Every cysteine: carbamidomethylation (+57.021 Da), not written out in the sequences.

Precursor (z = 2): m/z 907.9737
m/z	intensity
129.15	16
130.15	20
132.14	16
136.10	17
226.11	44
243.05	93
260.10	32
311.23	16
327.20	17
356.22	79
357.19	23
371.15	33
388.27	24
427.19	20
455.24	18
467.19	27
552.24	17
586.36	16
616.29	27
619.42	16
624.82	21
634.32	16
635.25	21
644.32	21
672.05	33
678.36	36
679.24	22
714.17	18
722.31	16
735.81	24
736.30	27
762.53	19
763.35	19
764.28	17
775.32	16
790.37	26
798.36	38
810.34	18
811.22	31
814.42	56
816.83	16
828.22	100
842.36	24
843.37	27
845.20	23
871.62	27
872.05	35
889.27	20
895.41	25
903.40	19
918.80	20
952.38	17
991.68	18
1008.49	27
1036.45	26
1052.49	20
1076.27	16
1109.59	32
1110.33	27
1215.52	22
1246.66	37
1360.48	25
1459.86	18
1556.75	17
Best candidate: NQIVNHTLDQTYQLK (almost certain, 99%)
Modified residues: none; Molecular formula: C79H127N23O26; Calculated mass: 1813.9323 Da; Error: +0.3 ppm; Cleavages seen: 9 of 14; Order not fixed by the main ion series: N1-Q2, D9-Y12, L14-K15
Ions assigned: {"b2": 243.05, "b3": 356.22, "b2-NH3": 226.11, "y10": 1246.66, "a6": 678.36, "y11-H2O++": 672.05, "y3-NH3": 371.15, "y2": 260.10, "y9": 1109.59, "y8": 1008.49, "b7-NH3": 790.37, "y7": 895.41, "y11": 1360.48, "y3": 388.27, "b3 13C": 357.19, "y5-NH3": 635.25, "a4": 427.19, "b8-NH3": 903.40, "y6-NH3": 763.35, "b4": 455.24, "y12": 1459.86, "b5-NH3": 552.24, "imm Y": 136.10, "y5-H2O": 634.32, "y1-H2O": 129.15}

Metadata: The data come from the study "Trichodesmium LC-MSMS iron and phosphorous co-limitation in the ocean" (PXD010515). Organism of origin: Trichodesmium erythraeum IMS101. Sample conditions: strain: IMS101. Enzymatic digestion was performed using trypsin. For these measurements the instrument was Orbitrap Fusion. Expect fragment mass errors of up to 0.5 m/z.